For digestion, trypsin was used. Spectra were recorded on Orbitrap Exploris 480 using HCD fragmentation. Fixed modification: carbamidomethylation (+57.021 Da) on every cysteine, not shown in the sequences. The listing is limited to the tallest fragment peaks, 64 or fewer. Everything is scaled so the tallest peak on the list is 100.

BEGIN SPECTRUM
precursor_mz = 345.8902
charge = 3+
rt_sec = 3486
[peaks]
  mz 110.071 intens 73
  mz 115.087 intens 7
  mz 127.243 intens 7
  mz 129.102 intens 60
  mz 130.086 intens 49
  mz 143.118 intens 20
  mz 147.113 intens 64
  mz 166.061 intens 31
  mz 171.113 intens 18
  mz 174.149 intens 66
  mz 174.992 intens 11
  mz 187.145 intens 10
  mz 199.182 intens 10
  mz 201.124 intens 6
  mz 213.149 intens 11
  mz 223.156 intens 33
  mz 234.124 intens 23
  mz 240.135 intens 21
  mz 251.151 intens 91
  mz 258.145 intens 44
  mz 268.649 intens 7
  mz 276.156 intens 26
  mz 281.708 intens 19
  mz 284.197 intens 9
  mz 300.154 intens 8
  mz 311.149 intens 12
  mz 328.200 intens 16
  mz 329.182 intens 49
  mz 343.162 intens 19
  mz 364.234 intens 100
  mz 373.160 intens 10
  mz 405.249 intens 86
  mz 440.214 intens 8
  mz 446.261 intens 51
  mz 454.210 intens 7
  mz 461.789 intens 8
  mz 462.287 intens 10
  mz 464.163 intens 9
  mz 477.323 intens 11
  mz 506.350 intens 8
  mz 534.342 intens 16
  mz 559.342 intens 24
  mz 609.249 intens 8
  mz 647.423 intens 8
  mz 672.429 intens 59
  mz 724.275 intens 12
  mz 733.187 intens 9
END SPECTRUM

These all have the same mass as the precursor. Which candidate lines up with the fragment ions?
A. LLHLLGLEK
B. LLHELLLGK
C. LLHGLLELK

(A)

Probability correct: 99%
Fragment annotation: 147.113 = y1, 276.156 = y2, 446.261 = y4, 559.342 = y5, 672.429 = y6, 405.249 = y7++, 461.789 = y8++, 364.234 = b3, 477.323 = b4, 647.423 = b6, 129.102 = y1-H2O, 130.086 = y1-NH3, 258.145 = y2-H2O, 328.200 = y6-NH3++, 199.182 = a2, 143.118 = int LG-CO, 171.113 = int LG, 223.156 = int LH-CO, 251.151 = int LH, 284.197 = int LLG, 300.154 = int GLE, 110.071 = H immonium